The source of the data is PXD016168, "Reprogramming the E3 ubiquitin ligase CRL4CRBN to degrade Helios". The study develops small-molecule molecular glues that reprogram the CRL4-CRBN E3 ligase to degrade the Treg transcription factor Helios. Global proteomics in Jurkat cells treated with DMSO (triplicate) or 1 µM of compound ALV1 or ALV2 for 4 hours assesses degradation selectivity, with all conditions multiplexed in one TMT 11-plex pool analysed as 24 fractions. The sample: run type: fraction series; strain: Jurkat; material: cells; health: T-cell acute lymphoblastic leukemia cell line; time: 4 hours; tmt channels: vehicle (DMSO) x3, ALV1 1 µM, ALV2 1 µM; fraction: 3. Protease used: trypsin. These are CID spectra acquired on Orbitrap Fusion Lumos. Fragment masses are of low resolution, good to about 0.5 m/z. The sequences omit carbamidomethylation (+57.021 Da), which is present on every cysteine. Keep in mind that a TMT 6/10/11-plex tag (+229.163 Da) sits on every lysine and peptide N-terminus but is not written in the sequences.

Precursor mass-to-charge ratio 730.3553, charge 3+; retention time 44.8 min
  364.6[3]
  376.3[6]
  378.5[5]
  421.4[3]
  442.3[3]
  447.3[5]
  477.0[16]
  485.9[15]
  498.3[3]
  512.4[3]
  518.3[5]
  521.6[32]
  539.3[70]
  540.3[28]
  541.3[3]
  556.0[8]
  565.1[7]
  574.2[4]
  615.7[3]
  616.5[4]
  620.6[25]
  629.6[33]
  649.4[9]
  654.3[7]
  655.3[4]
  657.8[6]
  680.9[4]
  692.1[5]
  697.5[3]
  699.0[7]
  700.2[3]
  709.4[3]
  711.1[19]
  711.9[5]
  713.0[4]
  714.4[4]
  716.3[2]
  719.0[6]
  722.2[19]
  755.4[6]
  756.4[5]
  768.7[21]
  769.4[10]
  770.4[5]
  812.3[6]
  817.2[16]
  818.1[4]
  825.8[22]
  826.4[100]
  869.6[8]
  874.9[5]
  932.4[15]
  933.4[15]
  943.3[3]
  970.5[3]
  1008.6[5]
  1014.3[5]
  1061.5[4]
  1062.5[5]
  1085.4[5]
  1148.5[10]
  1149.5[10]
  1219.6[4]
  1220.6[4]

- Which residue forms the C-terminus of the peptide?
  Arginine, R.

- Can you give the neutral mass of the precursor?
  Taking the proton mass 1.00728 off the m/z and then multiplying by 3 gives 2188.044 Da.

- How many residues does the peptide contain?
  The peptide is 18 residues long.

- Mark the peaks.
  y4 at 442.3, b7++ at 485.9, b2 at 498.3, b8++ at 521.6, y5 at 539.3, y5 isotope at 540.3, b9-H2O++ at 556.0, b10-H2O++ or b10-NH3++ at 620.6, b10++ at 629.6, y6 at 654.3, y6 isotope at 655.3, b11++ at 711.1, b5 at 755.4, b12++ at 768.7, b13-H2O++ or b13-NH3++ at 817.2, b13++ at 825.8, y8 at 932.4, b7 at 970.5, y9 at 1061.5, y10 at 1148.5, y11 at 1219.6

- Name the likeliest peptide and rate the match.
  MHSGISQASEYDDPPGLR (99%)